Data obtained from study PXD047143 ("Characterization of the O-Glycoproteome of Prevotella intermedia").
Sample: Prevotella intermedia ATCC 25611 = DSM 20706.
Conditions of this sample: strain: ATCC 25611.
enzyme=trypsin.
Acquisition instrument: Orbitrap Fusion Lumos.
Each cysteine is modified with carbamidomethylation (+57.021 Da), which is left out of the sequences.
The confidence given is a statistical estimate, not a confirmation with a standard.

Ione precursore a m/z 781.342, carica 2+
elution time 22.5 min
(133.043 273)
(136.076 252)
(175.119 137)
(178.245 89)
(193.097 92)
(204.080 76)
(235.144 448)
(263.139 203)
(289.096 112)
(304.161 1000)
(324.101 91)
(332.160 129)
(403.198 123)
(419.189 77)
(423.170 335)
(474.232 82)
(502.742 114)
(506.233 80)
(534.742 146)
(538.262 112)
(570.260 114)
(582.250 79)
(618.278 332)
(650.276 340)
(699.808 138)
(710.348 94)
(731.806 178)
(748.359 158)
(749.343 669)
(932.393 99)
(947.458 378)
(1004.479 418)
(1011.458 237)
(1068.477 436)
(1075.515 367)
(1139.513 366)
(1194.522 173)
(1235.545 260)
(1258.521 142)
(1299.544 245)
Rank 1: VYCAGPGM[Oxidation]KYDER (firm, 99%)
Modifications: oxidation on M8; Elemental formula: C66H100N18O22S2; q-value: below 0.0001
Peak annotations: 175.119 is y_1, 304.161 is y_2, 419.189 is y_3, 582.250 is y_4, 710.348 is y_5, 1011.458 is y_8, 506.233 is y_8(2+), 1068.477 is y_9, 534.742 is y_9(2+), 1139.513 is y_10, 570.260 is y_10(2+), 1299.544 is y_11, 650.276 is y_11(2+), 731.806 is y_12(2+), 263.139 is b_2, 423.170 is b_3, 1258.521 is b_11, 947.458 is y_8-CH4SO, 474.232 is y_8-CH4SO(2+), 1004.479 is y_9-CH4SO, 502.742 is y_9-CH4SO(2+), 1075.515 is y_10-CH4SO, 538.262 is y_10-CH4SO(2+), 1235.545 is y_11-CH4SO, 618.278 is y_11-CH4SO(2+), 699.808 is y_12-CH4SO(2+), 1194.522 is b_11-CH4SO, 235.144 is a_2, 749.343 is prec-CH4SO(2+), 289.096 is internal-CAG, 324.101 is internal-YC, 133.043 is C(cam) immonium, 136.076 is Y immonium